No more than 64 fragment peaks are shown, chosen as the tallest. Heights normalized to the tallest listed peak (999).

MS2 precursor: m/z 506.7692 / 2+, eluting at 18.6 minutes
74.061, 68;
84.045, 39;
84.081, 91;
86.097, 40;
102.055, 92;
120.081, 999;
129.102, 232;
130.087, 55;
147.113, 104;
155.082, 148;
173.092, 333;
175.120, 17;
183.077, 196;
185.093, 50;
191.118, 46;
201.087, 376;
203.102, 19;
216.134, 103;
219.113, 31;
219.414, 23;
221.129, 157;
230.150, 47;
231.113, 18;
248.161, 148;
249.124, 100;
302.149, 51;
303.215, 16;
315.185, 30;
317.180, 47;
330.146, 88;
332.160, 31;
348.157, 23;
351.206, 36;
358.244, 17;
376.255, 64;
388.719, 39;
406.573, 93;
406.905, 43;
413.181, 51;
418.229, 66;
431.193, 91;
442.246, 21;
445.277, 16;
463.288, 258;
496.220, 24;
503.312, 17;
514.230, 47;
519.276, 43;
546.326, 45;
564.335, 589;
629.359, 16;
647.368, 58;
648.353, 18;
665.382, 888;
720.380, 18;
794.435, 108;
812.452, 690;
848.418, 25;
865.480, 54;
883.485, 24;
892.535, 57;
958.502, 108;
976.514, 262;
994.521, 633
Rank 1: EAFTTSKTK
How sure: firm
Also possible: -
Modifications: none | Chemical formula: C44H73N11O16 | Intensity explained: 78% | Backbone bonds with an ion: 8 of 8 | From protein: Rho GTPase-activating protein 5 (ARHGAP5, Q13017) | Residues: 1179-1187 | Species: Homo sapiens | Observed mass: 1011.524 Da
Fragment ions: {"74.061": "immonium T", "84.045": "immonium E-H2O", "84.081": "immonium K-NH3", "102.055": "a1+", "120.081": "immonium F", "129.102": "y1-H2O+", "130.087": "y1-NH3+", "147.113": "y1+", "173.092": "a2+", "183.077": "b2-H2O+", "185.093": "internal TT-H2O", "191.118": "internal AF-CO", "201.087": "b2+", "203.102": "internal TT", "216.134": "internal SK", "219.113": "internal AF", "221.129": "internal FT-CO", "230.150": "y2-H2O+", "231.113": "internal FT-H2O", "248.161": "y2+", "249.124": "internal FT", "317.180": "internal TSK", "330.146": "b3-H2O+", "348.157": "b3+", "358.244": "y3-H2O+", "376.255": "y3+", "418.229": "internal TTSK", "431.193": "b4-H2O+", "442.246": "y8++", "445.277": "y4-H2O+", "463.288": "y4+", "546.326": "y5-H2O+", "564.335": "y5+", "647.368": "y6-H2O+", "648.353": "y6-NH3+", "665.382": "y6+", "794.435": "y7-H2O+", "812.452": "y7+", "848.418": "b8-H2O+", "865.480": "y8-H2O+", "883.485": "y8+"}

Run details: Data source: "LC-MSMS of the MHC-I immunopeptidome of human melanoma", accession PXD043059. Derived from Homo sapiens. Recorded for this sample: extract: MHC class I immunoprecipitated peptides. The samples were not digested with a protease. For these measurements the instrument was orbitrap.